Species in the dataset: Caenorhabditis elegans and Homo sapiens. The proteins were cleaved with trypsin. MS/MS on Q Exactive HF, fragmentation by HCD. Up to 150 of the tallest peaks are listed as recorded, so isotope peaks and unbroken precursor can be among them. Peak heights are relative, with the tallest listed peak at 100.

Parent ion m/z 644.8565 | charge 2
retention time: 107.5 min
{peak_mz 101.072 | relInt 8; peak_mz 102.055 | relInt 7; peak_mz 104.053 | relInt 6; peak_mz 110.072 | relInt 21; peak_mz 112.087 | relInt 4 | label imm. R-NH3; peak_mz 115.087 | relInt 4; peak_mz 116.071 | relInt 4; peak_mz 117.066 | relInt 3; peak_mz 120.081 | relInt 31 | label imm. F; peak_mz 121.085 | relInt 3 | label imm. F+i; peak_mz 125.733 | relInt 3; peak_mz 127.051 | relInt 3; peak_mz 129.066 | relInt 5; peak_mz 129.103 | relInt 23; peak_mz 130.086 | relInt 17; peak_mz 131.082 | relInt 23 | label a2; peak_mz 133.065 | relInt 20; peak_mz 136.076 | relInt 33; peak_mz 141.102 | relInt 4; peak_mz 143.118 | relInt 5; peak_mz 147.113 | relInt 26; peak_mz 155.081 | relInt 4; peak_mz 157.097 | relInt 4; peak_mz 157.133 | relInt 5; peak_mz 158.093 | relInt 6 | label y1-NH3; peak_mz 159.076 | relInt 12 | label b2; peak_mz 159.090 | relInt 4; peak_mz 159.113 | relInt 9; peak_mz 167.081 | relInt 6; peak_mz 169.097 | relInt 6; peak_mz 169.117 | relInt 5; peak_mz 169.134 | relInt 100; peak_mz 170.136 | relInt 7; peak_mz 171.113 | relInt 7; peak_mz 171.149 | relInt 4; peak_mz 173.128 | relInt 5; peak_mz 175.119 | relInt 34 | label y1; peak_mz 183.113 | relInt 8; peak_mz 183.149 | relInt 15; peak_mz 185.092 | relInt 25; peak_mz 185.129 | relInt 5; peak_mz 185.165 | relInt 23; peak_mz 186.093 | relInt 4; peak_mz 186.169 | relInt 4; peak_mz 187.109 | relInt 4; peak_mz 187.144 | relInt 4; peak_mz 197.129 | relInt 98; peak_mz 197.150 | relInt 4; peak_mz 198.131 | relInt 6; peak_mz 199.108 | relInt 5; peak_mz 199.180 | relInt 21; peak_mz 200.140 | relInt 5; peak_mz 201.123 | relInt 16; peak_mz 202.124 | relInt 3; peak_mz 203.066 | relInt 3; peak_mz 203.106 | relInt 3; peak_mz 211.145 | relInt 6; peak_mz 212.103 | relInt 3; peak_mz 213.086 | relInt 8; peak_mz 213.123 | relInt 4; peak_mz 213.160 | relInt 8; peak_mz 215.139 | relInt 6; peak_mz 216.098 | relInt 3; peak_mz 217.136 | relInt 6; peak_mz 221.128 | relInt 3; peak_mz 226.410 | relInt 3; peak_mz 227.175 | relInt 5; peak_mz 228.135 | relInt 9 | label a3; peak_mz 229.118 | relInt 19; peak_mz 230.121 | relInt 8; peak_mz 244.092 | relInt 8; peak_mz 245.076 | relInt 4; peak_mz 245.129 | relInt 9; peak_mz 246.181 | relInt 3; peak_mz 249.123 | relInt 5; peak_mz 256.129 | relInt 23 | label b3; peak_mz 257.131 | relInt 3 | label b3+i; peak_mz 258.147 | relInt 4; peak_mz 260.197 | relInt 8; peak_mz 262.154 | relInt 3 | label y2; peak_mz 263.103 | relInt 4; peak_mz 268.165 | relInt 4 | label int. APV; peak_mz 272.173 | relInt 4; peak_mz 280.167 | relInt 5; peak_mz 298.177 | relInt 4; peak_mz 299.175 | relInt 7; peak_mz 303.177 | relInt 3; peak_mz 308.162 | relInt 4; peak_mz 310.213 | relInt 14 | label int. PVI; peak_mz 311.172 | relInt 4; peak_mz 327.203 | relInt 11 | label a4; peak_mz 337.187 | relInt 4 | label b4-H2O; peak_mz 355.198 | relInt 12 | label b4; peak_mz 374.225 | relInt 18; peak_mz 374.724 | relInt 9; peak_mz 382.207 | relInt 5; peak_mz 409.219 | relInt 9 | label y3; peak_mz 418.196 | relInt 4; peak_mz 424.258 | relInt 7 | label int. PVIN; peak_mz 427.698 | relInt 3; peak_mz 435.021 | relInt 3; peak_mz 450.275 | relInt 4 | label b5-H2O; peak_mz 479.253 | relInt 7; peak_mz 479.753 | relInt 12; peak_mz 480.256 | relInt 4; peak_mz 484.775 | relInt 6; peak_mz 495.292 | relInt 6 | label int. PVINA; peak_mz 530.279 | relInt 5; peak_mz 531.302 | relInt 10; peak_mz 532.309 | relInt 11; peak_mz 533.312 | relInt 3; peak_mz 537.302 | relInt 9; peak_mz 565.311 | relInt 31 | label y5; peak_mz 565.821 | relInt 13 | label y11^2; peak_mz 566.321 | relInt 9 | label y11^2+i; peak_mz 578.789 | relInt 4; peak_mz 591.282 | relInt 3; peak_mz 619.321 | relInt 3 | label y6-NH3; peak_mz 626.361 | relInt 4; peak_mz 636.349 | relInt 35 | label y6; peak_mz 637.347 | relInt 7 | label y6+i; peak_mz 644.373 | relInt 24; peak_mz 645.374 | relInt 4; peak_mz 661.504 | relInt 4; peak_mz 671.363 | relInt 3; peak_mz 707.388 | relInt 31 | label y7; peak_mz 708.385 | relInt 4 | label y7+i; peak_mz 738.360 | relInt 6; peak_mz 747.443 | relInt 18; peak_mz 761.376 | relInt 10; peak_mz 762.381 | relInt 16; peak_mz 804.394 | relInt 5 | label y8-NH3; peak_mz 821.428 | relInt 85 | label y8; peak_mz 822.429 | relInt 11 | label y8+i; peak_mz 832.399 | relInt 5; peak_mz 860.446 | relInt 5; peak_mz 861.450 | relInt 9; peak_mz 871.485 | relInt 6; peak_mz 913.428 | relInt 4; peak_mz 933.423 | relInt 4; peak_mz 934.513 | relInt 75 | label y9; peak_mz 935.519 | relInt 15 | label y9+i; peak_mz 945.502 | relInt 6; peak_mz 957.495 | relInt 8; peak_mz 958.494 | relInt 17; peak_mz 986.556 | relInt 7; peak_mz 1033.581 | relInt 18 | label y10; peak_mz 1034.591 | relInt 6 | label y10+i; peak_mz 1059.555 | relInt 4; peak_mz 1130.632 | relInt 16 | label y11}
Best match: SAPVINAAGVFSR
Confidence: confident
Modified residues: none
Formula: C57H93N17O17
Mass error: +3.8 ppm
Intensity explained: 36%
Bonds covered: 10 of 12
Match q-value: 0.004
Source protein: Probable voltage-dependent anion-selective channel (vdac-1, Q21752)
Protein's organism: Caenorhabditis elegans
Observed mass: 1287.698 Da
Order taken from the database: S1-A2, G9-V10